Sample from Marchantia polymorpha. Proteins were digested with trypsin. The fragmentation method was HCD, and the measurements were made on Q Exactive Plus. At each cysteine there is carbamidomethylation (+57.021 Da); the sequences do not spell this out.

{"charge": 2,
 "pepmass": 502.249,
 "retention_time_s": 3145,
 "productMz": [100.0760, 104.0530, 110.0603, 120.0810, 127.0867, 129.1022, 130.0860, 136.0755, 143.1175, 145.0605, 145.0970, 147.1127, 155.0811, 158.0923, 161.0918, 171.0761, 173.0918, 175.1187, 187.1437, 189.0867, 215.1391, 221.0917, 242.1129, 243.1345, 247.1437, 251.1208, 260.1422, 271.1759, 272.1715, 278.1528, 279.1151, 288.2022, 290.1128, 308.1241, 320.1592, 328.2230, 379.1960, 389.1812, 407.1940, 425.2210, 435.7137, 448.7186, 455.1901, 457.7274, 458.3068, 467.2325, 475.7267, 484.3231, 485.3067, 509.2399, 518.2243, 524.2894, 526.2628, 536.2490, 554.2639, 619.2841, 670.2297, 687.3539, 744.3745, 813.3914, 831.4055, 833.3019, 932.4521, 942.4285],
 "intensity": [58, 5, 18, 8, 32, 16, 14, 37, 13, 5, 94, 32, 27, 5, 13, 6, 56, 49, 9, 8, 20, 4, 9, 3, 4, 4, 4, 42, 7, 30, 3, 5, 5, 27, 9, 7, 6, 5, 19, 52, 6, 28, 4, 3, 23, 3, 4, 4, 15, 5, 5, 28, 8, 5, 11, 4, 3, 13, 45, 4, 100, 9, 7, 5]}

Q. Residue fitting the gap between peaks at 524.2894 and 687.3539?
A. The gap comes to 163.0645. The residue that fits is tyrosine (Y), residue mass 163.0633.

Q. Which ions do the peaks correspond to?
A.
147.1127 → y1 +K
278.1528 → y2 +M
425.2210 → y3 +F
524.2894 → y4 +V
687.3539 → y5 +Y
744.3745 → y6 +G
831.4055 → y7 +S
932.4521 → y8 +T
173.0918 → b2 +AT
129.1022 → y1-18
130.0860 → y1-17
260.1422 → y2-18
813.3914 → y7-18
457.7274 → y8-18^2
155.0811 → b2-18
242.1129 → b3-18
145.0970 → a2
145.0605 → internal SG
161.0918 → internal TS-28
171.0761 → internal TS-18
189.0867 → internal TS
221.0917 → internal GY
247.1437 → internal VF
251.1208 → internal FM-28
279.1151 → internal FM
290.1128 → internal SGY-18
308.1241 → internal SGY
320.1592 → internal GYV
407.1940 → internal SGYV
104.0530 → M immonium
120.0810 → F immonium
136.0755 → Y immonium

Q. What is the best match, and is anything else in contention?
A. ATSGYVFMK
Confidence in the match: 0.99

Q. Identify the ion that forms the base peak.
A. The peak at m/z 831.4055 comes from y7, that is, the last 7 residues (SGYVFMK), charge 1+.

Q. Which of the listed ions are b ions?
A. b2.